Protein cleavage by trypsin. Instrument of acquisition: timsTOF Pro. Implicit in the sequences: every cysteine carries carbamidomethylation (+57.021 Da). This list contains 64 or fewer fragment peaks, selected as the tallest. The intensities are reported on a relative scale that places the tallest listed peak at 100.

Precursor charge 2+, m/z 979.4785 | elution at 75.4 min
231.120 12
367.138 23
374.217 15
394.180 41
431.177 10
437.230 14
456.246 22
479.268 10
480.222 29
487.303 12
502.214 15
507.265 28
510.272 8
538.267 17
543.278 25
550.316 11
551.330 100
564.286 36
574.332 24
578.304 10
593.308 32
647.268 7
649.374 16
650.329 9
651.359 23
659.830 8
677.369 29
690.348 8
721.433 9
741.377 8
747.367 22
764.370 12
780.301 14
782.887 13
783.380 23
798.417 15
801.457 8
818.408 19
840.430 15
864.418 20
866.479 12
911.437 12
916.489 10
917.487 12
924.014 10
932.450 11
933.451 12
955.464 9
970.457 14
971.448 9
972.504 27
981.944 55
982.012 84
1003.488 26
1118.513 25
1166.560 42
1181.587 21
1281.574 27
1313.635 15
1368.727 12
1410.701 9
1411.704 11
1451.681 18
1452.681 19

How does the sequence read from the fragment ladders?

Charge 2+ and m/z 979.4785 put the neutral mass of the precursor at 1956.942 Da.

y series, reading in from the C-terminus, initial value water plus a proton (19.018):
y 456.246: +437.228 = residues left unassigned
y 543.278: +87.032 = S
y 690.348: +147.070 = F
y 747.367: +57.019 = G
y 818.408: +71.041 = A
y 932.450: +114.042 = N
y 1003.488: +71.038 = A
y 1118.513: +115.025 = D
y 1281.574: +163.061 = Y
y 1451.681: +170.107 = a gap that may be A + V, or G + L/I (this step gives no order)
Difference between MH+ and the last y ion: 506.27 = residues left unassigned

b series from the N-terminal end, starting value H+ (1.007):
b2 231.120: +230.113 = a gap that may be M + V (this step gives no order)
b3 394.180: +163.060 = Y
b4 507.265: +113.085 = L/I
b5 564.286: +57.021 = G
b6 677.369: +113.083 = L/I
b7 840.430: +163.061 = Y
b8 955.464: +115.034 = D

Reading, N- to C-terminus: [230.113 Da]YLGLYDANAGFS[437.228 Da] (unresolved stretches are given as masses). Leu and Ile weigh the same, so both are written L.

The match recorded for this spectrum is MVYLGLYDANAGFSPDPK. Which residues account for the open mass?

230.113: MV, 230.109 by calculation
437.228: PDPK, 437.227 by calculation
Whole peptide: calculated 1956.929 Da, measured 1956.942.

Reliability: high, 99%
Peaks accounted for: {"394.180": "b3", "564.286": "b5", "677.369": "b6", "507.265": "b4", "1281.574": "y12", "1003.488": "y10", "543.278": "y5", "1118.513": "y11", "747.367": "y7", "456.246": "y4", "864.418": "y16^2", "818.408": "y8", "1452.681": "y14 M+1", "1451.681": "y14", "649.374": "a6", "840.430": "b7", "782.887": "y15^2", "231.120": "b2", "933.451": "y9 M+1", "932.450": "y9", "479.268": "a4", "955.464": "b8", "690.348": "y6"}